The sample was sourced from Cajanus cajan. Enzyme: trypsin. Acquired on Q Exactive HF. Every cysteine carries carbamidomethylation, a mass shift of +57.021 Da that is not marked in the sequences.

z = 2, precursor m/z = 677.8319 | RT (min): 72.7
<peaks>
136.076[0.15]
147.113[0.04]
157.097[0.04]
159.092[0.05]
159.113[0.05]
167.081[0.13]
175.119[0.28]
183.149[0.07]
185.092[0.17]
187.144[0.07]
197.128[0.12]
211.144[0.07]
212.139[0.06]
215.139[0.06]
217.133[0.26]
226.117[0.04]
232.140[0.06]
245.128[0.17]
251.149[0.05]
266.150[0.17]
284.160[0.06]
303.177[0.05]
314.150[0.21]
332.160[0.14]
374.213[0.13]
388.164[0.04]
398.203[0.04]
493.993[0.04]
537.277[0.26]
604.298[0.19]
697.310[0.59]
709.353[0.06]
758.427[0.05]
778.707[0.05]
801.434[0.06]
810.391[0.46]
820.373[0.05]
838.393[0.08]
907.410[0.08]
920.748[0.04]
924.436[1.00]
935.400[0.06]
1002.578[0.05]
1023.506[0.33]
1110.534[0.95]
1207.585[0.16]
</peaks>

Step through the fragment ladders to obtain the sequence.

Precursor (2+) at m/z 677.8319: neutral mass 1353.649 Da.

Here is the y series, read from the C-terminus and starting from water plus a proton (19.018):
y1 175.119: +156.101 = R
y2 232.140: +57.021 = G
y3 303.177: +71.037 = A
y4 374.213: +71.036 = A
y5 537.277: +163.064 = Y
y6 697.310: +160.033 = C(+57.02)
y7 810.391: +113.081 = L/I
y8 924.436: +114.045 = N
y9 1023.506: +99.070 = V
y10 1110.534: +87.028 = S
y11 1207.585: +97.051 = P
Difference between MH+ and the last y ion: 147.07 = F

From a start of one proton (1.007), the b ions read from the N-terminal end:
b2 245.128: +244.121 = maybe F + P, or L/I + M; order not shown
b3 332.160: +87.032 = S

The peptide that matches is FPSVNLCYAAGR, with a calculated mass of 1353.650 Da. Telling L from I takes more than these masses.

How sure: 99%
Fragment matches:
924.44	y8
1110.53	y10
697.31	y6
810.39	y7
1023.51	y9
175.12	y1
537.28	y5
217.13	a2
314.15	b3-H2O
604.30	y11++
245.13	b2
185.09	int. PS
266.15	int. PSV-H2O
1207.59	y11
136.08	imm Y
332.16	b3
167.08	int. PS-H2O
374.21	y4
907.41	y8-NH3
232.14	y2
284.16	int. PSV
303.18	y3
398.20	int. PSVN
388.16	int. NLC
157.10	int. PS-CO